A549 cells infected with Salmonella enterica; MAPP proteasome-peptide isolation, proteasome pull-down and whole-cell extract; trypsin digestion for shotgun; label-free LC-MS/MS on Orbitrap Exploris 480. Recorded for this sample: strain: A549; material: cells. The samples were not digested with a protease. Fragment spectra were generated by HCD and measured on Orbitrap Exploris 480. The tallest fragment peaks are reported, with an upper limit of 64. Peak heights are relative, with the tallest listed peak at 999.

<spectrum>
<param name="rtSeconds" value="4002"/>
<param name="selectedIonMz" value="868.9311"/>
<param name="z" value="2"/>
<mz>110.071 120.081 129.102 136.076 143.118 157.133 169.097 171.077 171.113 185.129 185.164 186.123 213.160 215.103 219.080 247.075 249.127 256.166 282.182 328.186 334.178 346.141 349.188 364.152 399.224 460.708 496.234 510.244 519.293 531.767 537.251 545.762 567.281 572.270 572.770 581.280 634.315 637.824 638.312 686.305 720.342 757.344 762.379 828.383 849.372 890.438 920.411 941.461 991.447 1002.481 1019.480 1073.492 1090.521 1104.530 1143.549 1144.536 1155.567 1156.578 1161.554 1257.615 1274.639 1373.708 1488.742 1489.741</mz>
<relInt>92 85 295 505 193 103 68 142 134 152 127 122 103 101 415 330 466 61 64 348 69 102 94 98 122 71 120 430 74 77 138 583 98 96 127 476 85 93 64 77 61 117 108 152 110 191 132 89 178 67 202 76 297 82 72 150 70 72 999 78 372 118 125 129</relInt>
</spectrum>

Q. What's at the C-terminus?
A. Valine [V].

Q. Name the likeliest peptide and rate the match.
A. {"GLYGKDQQEAALVDMV": "99%"}

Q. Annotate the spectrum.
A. 249.127 [y2+ +MV], 364.152 [y3+ +D], 171.113 [b2+ +GL], 334.178 [b3+ +Y], 519.293 [b5+ +GK], 634.315 [b6+ +D], 762.379 [b7+ +Q], 890.438 [b8+ +Q], 1019.480 [b9+ +E], 510.244 [b9++], 1090.521 [b10+ +A], 545.762 [b10++], 1161.554 [b11+ +A], 581.280 [b11++], 1274.639 [b12+ +L], 637.824 [b12++], 1373.708 [b13+ +V], 1488.742 [b14+ +D], 346.141 [y3-H2O+], 1073.492 [b10-NH3+], 537.251 [b10-NH3++], 1143.549 [b11-H2O+], 1144.536 [b11-NH3+], 572.270 [b11-H2O++], 572.770 [b11-NH3++], 1257.615 [b12-NH3+], 143.118 [a2+], 157.133 [AL-CO internal], 185.129 [AL internal], 185.164 [LV-CO internal], 186.123 [GK internal], 213.160 [LV internal], 215.103 [VD internal], 219.080 [DM-CO internal], 247.075 [DM internal], 256.166 [AAL internal], 328.186 [LVD internal], 349.188 [YGK internal], 399.224 [ALVD internal], 136.076 [imm(Y)], 1489.741 [b14+ iso1]

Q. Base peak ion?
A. The peak at m/z 1161.554 belongs to b11+, i.e. the first 11 residues (GLYGKDQQEAA), charge 1+.

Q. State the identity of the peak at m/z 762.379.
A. It is b7+ at m/z 762.379: the first 7 residues (GLYGKDQ), charge 1+.

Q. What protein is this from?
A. Glutathione S-transferase P (GSTP1, P09211, Homo sapiens), residues 78 to 93.